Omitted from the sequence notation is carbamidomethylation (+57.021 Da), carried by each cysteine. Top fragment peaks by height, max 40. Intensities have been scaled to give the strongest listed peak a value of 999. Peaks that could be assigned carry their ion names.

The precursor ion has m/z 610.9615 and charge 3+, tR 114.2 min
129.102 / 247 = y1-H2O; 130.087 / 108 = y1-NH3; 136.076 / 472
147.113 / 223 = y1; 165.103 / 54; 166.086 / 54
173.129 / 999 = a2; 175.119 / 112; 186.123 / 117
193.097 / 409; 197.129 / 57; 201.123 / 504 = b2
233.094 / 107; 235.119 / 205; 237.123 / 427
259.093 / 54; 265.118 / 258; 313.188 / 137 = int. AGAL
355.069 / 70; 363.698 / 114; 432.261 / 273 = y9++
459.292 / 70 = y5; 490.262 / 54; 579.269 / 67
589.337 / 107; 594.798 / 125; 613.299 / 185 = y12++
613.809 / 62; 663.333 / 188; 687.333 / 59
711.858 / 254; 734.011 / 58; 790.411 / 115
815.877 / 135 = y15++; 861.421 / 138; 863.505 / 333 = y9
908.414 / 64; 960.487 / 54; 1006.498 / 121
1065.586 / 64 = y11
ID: SLEEFCSDPHAVAGALK (confidence 0.90)
Molecular formula: C79H123N21O27S; Monoisotopic mass: 1829.8618 Da; Error: +0.5 ppm; Explained intensity: 45%; Cleavages seen: 6 of 16; Observed mass: 1829.863 Da; Residues the ladder does not order: S1-L2, E3-F5, S7-D8, P9-V12, A13-L16

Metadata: Sample species: Homo sapiens. How were the ions fragmented? By HCD.